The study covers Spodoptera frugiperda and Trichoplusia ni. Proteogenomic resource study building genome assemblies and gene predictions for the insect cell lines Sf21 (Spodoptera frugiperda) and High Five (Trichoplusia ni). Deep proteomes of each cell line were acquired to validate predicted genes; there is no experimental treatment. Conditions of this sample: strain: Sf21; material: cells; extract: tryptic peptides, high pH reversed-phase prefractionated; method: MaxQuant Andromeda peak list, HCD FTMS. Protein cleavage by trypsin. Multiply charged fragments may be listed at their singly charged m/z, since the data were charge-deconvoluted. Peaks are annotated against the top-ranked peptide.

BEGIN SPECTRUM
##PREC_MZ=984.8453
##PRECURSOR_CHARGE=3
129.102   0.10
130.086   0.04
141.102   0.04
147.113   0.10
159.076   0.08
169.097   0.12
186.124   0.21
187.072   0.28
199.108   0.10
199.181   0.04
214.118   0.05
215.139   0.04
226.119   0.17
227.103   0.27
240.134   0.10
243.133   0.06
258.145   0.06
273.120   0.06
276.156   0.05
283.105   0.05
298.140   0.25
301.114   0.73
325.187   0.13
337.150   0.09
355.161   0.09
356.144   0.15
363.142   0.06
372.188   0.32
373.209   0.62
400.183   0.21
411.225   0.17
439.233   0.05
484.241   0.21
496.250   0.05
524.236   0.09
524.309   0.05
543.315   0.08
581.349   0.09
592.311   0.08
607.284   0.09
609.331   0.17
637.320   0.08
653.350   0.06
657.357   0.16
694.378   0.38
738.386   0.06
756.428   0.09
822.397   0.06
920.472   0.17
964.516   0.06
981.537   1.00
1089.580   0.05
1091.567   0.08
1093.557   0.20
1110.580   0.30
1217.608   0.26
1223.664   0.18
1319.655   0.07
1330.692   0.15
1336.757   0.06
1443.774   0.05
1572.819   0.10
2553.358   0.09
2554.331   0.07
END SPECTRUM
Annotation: 147.113 [y1], 276.156 [y2], 373.209 [y3], 543.315 [y5], 657.357 [y6], 756.428 [y7], 981.537 [y9], 1110.580 [y10], 1223.664 [y11], 1336.757 [y12], 2553.358 [y23], 187.072 [b2], 301.114 [b3], 400.183 [b4], 1093.557 [b10], 1319.655 [b12], 129.102 [y1-H2O], 130.086 [y1-NH3], 258.145 [y2-H2O], 964.516 [y9-NH3], 283.105 [b3-H2O], 159.076 [a2], 273.120 [a3], 372.188 [a4], 141.102 [int PA-CO], 169.097 [int PA], 186.124 [int NV-CO], 199.108 [int PE-CO], 214.118 [int NV], 215.139 [int EL-CO], 226.119 [int PQ], 227.103 [int PE], 243.133 [int EL], 298.140 [int EPA], 325.187 [int PQV], 337.150 [int EPQ-H2O], 355.161 [int EPQ], 356.144 [int PEE], 411.225 [int PAEL], 439.233 [int PQVN], 484.241 [int PEEK], 496.250 [int PQVNG], 524.236 [int PEPAE], 524.309 [int PAELI], 637.320 [int PEPAEL], 653.350 [int PAELIE], 694.378 [int PEEKPI]
First choice: GENVPEEKPIPEPAELIEPQVNGLPEK [99%]
Modified residues: none
Formula: C131H210N32O45
Mass error: +0.4 ppm
Matched intensity: 82%
Cleavages seen: 15 of 26
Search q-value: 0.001
Observed mass: 2951.514 Da
Order taken from the database: G1-E2, P5-I10, P11-E12, P13-E15, P19-Q20, G23-L24